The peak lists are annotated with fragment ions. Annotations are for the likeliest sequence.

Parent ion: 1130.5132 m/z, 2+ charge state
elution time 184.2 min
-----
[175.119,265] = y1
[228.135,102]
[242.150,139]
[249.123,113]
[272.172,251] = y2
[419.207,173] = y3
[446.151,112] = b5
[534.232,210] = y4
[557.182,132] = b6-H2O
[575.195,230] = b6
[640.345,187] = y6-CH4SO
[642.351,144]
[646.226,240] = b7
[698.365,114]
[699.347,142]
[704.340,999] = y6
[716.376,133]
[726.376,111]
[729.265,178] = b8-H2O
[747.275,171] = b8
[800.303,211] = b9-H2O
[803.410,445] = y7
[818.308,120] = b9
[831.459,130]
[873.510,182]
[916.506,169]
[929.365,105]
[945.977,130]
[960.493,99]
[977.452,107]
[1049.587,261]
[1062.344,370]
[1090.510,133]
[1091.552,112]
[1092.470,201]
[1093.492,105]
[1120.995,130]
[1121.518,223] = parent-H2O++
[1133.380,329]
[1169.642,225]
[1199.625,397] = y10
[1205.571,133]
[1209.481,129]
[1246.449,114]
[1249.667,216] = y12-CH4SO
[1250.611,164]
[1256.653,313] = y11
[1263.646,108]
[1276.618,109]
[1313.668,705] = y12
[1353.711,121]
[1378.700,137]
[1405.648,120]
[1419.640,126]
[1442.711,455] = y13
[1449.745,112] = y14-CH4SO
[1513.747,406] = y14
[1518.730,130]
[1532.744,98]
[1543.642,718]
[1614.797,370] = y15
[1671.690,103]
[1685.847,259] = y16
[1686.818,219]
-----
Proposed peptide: DSGDAEATAEGGPWLVGLDM(ox)PR, probability 99%
Modifications: oxidation on M20
Intensity explained: 54%
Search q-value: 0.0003
Residues the ladder does not order: D1-A5, P13-L15, G17-L18

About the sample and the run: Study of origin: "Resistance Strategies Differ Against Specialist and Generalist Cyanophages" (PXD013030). The proteins had been digested by trypsin. Acquired on Q Exactive with HCD.